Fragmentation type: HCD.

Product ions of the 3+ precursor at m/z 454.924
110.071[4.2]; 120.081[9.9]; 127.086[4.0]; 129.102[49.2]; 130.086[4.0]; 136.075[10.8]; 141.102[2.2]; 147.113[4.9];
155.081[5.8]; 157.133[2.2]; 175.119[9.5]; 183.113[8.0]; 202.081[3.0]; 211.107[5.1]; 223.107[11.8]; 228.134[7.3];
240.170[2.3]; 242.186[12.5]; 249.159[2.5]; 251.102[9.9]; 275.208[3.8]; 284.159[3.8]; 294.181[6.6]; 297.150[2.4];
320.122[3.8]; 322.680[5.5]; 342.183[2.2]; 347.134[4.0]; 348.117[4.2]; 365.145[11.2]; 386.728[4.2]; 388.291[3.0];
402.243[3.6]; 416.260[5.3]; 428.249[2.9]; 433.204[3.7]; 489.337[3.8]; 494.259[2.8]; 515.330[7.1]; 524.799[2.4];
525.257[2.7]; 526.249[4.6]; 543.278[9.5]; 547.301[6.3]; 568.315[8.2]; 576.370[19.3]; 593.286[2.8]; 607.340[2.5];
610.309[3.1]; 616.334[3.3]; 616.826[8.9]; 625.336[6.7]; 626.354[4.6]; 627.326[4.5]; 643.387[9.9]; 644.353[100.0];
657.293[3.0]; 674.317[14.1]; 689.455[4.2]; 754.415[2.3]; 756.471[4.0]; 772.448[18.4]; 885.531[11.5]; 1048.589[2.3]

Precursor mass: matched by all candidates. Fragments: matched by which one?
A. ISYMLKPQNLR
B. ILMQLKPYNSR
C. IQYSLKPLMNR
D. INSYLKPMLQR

Pick D, INSYLKPMLQR. The matched b and y ions number 3 for A, 2 for B, 2 for C and 13 for D.

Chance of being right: 0.99
Fragment annotation: y1 (175.12), y3 (416.26), y4 (547.30), y5 (644.35), y5++ (322.68), y6 (772.45), y6++ (386.73), y7 (885.53), y8 (1048.59), y8++ (524.80), y9++ (568.32), y10++ (625.34), b2 (228.13), y5-NH3 (627.33), y10-H2O++ (616.33), y10-NH3++ (616.83), b2-NH3 (211.11), int. NS (202.08), int. SY-CO (223.11), int. LK (242.19), int. SY (251.10), int. PML (342.18), int. NSY-H2O (347.13), int. NSY (365.15), imm Y (136.08)